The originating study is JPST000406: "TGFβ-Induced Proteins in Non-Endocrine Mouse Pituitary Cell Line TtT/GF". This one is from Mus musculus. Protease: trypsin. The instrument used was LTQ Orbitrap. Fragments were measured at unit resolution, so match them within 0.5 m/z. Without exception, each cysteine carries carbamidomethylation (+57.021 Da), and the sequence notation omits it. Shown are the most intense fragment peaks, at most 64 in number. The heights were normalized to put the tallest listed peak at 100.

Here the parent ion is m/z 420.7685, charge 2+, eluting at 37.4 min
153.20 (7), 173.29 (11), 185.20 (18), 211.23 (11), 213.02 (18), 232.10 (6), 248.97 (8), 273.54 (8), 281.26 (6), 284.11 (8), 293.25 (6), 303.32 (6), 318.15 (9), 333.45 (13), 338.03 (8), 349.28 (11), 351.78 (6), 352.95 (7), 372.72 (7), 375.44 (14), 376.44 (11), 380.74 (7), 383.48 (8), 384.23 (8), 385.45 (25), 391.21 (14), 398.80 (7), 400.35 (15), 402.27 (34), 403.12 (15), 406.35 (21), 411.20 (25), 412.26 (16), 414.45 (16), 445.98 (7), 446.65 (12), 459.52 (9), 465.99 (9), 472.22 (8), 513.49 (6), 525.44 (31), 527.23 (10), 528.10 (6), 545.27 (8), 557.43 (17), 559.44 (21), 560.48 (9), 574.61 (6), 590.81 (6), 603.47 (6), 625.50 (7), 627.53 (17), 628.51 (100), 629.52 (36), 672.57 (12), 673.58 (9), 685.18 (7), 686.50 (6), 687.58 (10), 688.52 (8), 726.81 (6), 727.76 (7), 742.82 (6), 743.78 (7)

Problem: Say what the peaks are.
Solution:
153.20	y_1
185.20	a_2
284.11	b_3
525.44	b_5
557.43	y_4
628.51	y_5
629.52	y_5 iso1

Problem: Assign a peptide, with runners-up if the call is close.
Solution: LVAQLYK(+6) (very strong)

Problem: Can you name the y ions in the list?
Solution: y1, y4 and y5.

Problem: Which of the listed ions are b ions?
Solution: b3 and b5.